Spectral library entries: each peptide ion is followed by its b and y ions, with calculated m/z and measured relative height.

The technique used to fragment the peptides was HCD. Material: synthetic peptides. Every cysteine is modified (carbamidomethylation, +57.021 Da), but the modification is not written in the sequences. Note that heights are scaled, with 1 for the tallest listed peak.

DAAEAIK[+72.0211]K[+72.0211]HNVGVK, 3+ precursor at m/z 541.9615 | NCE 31
147.113=0.294 (y1+)
187.071=1.000 (b2+)
246.181=0.058 (y2+)
258.108=0.245 (b3+)
303.203=0.133 (y3+)
327.190=0.043 (y6++)
387.151=0.030 (b4+)
402.271=0.069 (y4+)
427.248=0.058 (y7++)
458.188=0.016 (b5+)
516.314=0.116 (y5+)
527.306=0.318 (y8++)
571.272=0.003 (b6+)
583.848=0.308 (y9++)
619.367=0.495 (y10++)
653.373=0.280 (y6+)
661.341=0.018 (b11++)
683.888=0.311 (y11++)
719.407=0.541 (y12++)
754.925=0.030 (y13++)
853.489=0.237 (y7+)
971.504=0.002 (b8+)
1053.605=0.158 (y8+)
1166.689=0.025 (y9+)
1237.726=0.004 (y10+)

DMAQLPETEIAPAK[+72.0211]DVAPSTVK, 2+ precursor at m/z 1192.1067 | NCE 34
147.113=0.029 (y1+)
246.181=0.053 (y2+)
247.075=0.896 (b2+)
318.112=0.625 (b3+)
347.229=0.071 (y3+)
446.170=0.479 (b4+)
531.314=0.872 (y5+)
559.254=0.251 (b5+)
602.351=0.335 (y6+)
701.419=0.202 (y7+)
816.446=0.149 (y8+)
1015.440=0.053 (b9+)
1016.562=0.062 (y9+)
1184.652=1.000 (y11+)
1255.689=0.559 (y12+)
1368.773=0.181 (y13+)
1497.816=0.079 (y14+)
1598.864=0.072 (y15+)
1824.959=0.418 (y17+)

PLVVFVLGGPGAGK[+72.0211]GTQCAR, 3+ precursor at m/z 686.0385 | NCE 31
175.119=1.000 (y1+)
203.597=0.013 (y3++)
211.144=0.728 (b2+)
246.156=0.149 (y2+)
310.213=0.706 (b3+)
346.661=0.014 (y6++)
409.281=0.357 (b4+)
475.230=0.102 (y8++)
556.349=0.627 (b5+)
616.296=0.806 (y12++)
635.293=0.013 (y5+)
644.807=0.279 (y13++)
655.418=0.583 (b6+)
692.314=0.196 (y6+)
768.502=0.148 (b7+)
882.545=0.371 (b9+)
892.431=0.013 (y7+)
949.452=0.500 (y8+)
1036.619=0.182 (b11+)
1077.511=0.275 (y10+)
1107.656=0.019 (b12+)
1164.678=0.030 (b13+)
1231.585=0.124 (y12+)
1288.606=0.071 (y13+)

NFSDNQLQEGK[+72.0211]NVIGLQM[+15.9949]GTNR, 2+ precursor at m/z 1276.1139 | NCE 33
175.119=0.397 (y1+)
262.119=0.204 (b2+)
289.162=0.174 (y2+)
447.231=0.297 (y4+)
594.266=0.324 (y5+)
706.279=0.214 (b6+)
722.325=0.458 (y6+)
892.431=1.000 (y8+)
1005.515=0.475 (y9+)
1218.626=0.322 (y11+)
1475.763=0.188 (y13+)
1604.806=0.143 (y14+)
1732.865=0.173 (y15+)

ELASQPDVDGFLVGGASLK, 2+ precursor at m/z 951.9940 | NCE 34
147.113=0.089 (y1+)
243.134=0.371 (b2+)
260.197=0.049 (y2+)
314.171=0.187 (b3+)
347.229=0.089 (y3+)
401.203=0.059 (b4+)
418.266=0.024 (y4+)
475.287=0.082 (y5+)
529.262=0.044 (b5+)
532.309=0.481 (y6+)
631.377=0.211 (y7+)
687.867=0.081 (y14++)
744.461=0.191 (y8+)
891.530=0.057 (y9+)
948.551=0.378 (y10+)
1063.578=0.244 (y11+)
1162.647=0.151 (y12+)
1277.674=0.071 (y13+)
1374.726=1.000 (y14+)
1589.817=0.046 (y16+)

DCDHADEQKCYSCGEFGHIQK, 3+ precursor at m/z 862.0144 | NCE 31
147.113=0.932 (y1+)
263.161=0.073 (y4++)
275.171=0.496 (y2+)
276.065=0.083 (b2+)
291.672=0.060 (y5++)
357.611=0.012 (b6++)
365.206=0.078 (y6++)
388.255=0.458 (y3+)
391.092=0.021 (b3+)
422.132=0.064 (b7++)
458.238=0.078 (y8++)
486.162=0.004 (b8++)
525.314=0.521 (y4+)
528.151=0.130 (b4+)
582.336=0.810 (y5+)
599.188=0.158 (b5+)
663.301=0.019 (y11++)
714.215=0.084 (b6+)
729.404=0.551 (y6+)
843.257=0.146 (b7+)
858.447=0.280 (y7+)
863.798=0.021 (b14++)
915.468=1.000 (y8+)
971.316=0.172 (b8+)
1097.476=0.010 (y18++)
1098.894=0.062 (b18++)
1155.436=0.111 (b19++)
1219.465=0.042 (b20++)
1325.594=0.588 (y11+)

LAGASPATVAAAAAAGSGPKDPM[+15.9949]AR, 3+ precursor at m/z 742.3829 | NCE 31
175.119=1.000 (y1+)
185.128=0.553 (b2+)
197.099=0.035 (y3++)
242.150=0.661 (b3+)
246.156=0.068 (y2+)
313.187=0.154 (b4+)
400.219=0.397 (b5+)
444.224=0.178 (y8++)
490.244=0.826 (y4+)
497.272=0.172 (b6+)
568.309=0.097 (b7+)
605.271=0.350 (y5+)
658.325=0.344 (y14++)
669.357=0.165 (b8+)
693.843=0.215 (y15++)
768.425=0.023 (b9+)
778.896=0.153 (y17++)
839.462=0.414 (b10+)
868.452=0.197 (b21++)
910.499=0.475 (b11+)
974.472=0.034 (y9+)
981.536=0.141 (b12+)
992.499=0.029 (y22++)
1052.573=0.027 (b13+)
1123.611=0.039 (b14+)
1194.648=0.062 (b15+)
1315.642=0.070 (y14+)
1395.723=0.024 (b18+)

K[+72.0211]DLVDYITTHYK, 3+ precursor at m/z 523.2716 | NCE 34
147.113=0.165 (y1+)
274.645=0.020 (y4++)
310.176=0.320 (y2+)
316.150=0.416 (b2+)
325.169=0.043 (y5++)
381.711=0.034 (y6++)
429.234=0.465 (b3+)
447.235=0.287 (y3+)
528.303=0.167 (b4+)
548.283=0.264 (y4+)
643.330=0.397 (b5+)
649.330=1.000 (y5+)
762.414=0.236 (y6+)
806.393=0.125 (b6+)
925.478=0.098 (y7+)
1040.505=0.153 (y8+)
1139.573=0.028 (y9+)

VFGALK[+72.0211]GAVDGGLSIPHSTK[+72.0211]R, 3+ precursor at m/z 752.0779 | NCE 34
175.119=0.052 (y1+)
247.144=0.066 (b2+)
304.166=0.180 (b3+)
350.690=0.041 (y5++)
375.203=0.078 (b4+)
375.235=0.014 (y2+)
399.217=0.138 (y6++)
455.759=0.007 (y7++)
476.283=0.028 (y3+)
488.287=0.022 (b5+)
499.275=0.016 (y8++)
555.817=0.009 (y9++)
563.315=0.112 (y4+)
612.838=0.046 (y11++)
670.352=0.047 (y12++)
688.403=0.024 (b6+)
700.374=0.053 (y5+)
719.886=0.043 (y13++)
745.424=0.010 (b7+)
755.405=0.031 (y14++)
783.915=0.105 (y15++)
797.426=1.000 (y6+)
816.461=0.016 (b8+)
883.973=0.069 (y16++)
910.510=0.079 (y7+)
915.530=0.014 (b9+)
940.499=0.020 (b19++)
940.515=0.020 (y17++)
997.543=0.190 (y8+)
1004.545=0.022 (y19++)
1110.627=0.048 (y9+)
1144.600=0.012 (b12+)
1167.648=0.042 (y10+)
1224.670=0.119 (y11+)
1339.696=0.140 (y12+)
1438.765=0.038 (y13+)
1509.802=0.014 (y14+)
1566.823=0.055 (y15+)

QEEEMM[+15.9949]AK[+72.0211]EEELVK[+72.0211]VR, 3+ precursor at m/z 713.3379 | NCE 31
175.119=0.665 (y1+)
258.108=0.116 (b2+)
274.187=0.439 (y2+)
287.190=0.094 (y4++)
343.732=0.081 (y5++)
387.151=0.064 (b3+)
474.303=0.828 (y3+)
516.194=0.186 (b4+)
533.215=0.094 (b8++)
537.295=0.005 (y8++)
573.372=1.000 (y4+)
647.234=0.170 (b5+)
686.456=0.751 (y5+)
794.270=0.034 (b6+)
815.499=0.424 (y6+)
832.855=0.026 (b13++)
865.307=0.210 (b7+)
932.913=0.040 (b14++)
944.541=0.637 (y7+)
1065.423=0.102 (b8+)
1073.584=0.793 (y8+)
1194.465=0.028 (b9+)
1273.700=0.007 (y9+)
1344.737=0.080 (y10+)

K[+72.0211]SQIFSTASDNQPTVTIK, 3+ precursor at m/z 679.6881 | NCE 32
147.113=0.292 (y1+)
260.197=0.119 (y2+)
265.153=0.014 (b4++)
288.155=0.174 (b2+)
329.710=0.095 (y6++)
338.687=0.104 (b5++)
361.245=0.273 (y3+)
382.203=0.028 (b6++)
416.214=0.325 (b3+)
432.727=0.022 (b7++)
450.761=0.001 (y8++)
460.313=0.090 (y4+)
468.245=0.007 (b8++)
511.761=0.008 (b9++)
529.298=0.394 (b4+)
561.361=0.097 (y5+)
626.296=0.013 (b11++)
637.833=0.006 (y12++)
658.413=1.000 (y6+)
676.366=0.193 (b5+)
681.349=0.030 (y13++)
690.326=0.011 (b12++)
738.852=0.009 (b13++)
763.398=0.023 (b6+)
786.472=0.075 (y7+)
811.425=0.005 (y15++)
864.446=0.041 (b7+)
875.455=0.011 (y16++)
889.434=0.009 (b16++)
900.515=0.172 (y8+)
935.483=0.020 (b8+)
1015.542=0.101 (y9+)
1022.515=0.007 (b9+)
1102.574=0.194 (y10+)
1137.542=0.018 (b10+)
1173.611=0.044 (y11+)
1251.585=0.007 (b11+)
1274.659=0.015 (y12+)
1361.691=0.016 (y13+)
1379.644=0.010 (b12+)
1508.759=0.003 (y14+)

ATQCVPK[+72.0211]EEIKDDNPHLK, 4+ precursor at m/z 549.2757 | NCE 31
147.113=0.118 (y1+)
173.092=0.181 (b2+)
247.658=0.020 (y4++)
260.197=0.095 (y2+)
301.151=0.055 (b3+)
304.679=0.007 (y5++)
360.533=0.023 (y9+++)
362.193=0.015 (y6++)
397.256=0.024 (y3+)
419.706=0.020 (y7++)
429.213=0.003 (b7++)
483.754=0.062 (y8++)
491.241=0.023 (b12+++)
494.309=0.070 (y4+)
513.267=0.011 (y12+++)
545.618=1.000 (y13+++)
578.640=0.031 (y14+++)
604.817=0.027 (y10++)
608.352=0.045 (y5+)
645.635=0.008 (b16+++)
669.338=0.226 (y11++)
723.378=0.033 (y6+)
769.396=0.121 (y12++)
817.923=0.816 (y13++)
838.405=0.092 (y7+)
867.457=0.065 (y14++)
966.500=0.080 (y8+)
1079.584=0.018 (y9+)
1208.627=0.002 (y10+)
1337.670=0.015 (y11+)